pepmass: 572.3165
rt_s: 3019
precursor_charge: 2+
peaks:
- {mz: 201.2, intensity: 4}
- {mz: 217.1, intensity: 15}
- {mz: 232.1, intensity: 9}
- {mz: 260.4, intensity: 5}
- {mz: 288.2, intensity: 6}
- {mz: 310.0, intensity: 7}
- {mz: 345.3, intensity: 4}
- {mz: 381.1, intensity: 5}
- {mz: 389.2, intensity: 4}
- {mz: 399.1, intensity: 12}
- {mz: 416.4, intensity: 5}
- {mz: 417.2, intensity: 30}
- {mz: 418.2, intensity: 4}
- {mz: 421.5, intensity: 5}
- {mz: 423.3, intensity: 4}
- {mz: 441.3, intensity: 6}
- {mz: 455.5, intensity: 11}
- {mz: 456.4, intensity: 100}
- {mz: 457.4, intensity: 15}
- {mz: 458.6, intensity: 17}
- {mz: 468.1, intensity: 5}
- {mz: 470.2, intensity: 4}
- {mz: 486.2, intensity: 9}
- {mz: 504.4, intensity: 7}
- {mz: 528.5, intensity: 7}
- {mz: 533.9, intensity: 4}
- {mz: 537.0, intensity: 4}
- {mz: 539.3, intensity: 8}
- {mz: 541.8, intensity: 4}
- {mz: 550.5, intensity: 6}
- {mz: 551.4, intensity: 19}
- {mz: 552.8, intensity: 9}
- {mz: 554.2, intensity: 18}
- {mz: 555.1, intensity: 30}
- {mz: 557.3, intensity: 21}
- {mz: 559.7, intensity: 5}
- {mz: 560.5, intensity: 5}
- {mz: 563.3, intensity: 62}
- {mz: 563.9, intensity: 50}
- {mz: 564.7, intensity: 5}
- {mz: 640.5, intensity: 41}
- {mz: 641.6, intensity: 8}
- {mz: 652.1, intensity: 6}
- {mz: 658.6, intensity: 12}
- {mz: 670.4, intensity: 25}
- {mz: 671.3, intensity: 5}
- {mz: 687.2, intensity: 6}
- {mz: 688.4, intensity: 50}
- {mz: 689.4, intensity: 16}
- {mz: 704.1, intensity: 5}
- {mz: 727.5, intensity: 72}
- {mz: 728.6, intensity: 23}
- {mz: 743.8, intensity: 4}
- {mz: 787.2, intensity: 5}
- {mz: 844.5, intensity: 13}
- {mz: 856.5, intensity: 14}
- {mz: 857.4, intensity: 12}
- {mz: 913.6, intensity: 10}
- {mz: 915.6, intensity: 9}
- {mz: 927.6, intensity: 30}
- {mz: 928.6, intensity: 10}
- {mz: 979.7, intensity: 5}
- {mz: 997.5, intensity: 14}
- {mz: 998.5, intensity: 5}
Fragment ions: b2 217.1, y2 260.4, b3 288.2, a4 389.2, b4-H2O 399.1, b4 417.2, b4 isotope 418.2, y4 456.4, y4 isotope 457.4, b5-H2O 486.2, b6-H2O 557.3, prec-H2O^2 563.3, y6 640.5, y6 isotope 641.6, b7-H2O 670.4, b7-H2O isotope 671.3, b7 688.4, b7 isotope 689.4, y7 727.5, y7 isotope 728.6, y8 856.5, y9 927.6, y9 isotope 928.6, b10-H2O 979.7, b10 997.5, b10 isotope 998.5
Suggested sequence: TDAESALPVLK
ID confidence: confident, 99%
Modified residues: none; Chemical formula: C50H86N12O18; Measured neutral mass: 1142.618 Da; Order not fixed by the main ion series: T1-D2, A6-L7, P8-V9

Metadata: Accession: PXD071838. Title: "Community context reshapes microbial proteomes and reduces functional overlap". Protein digestion was performed with trypsin. The spectra were recorded with CID fragmentation. Expect fragment mass errors of up to 0.5 m/z.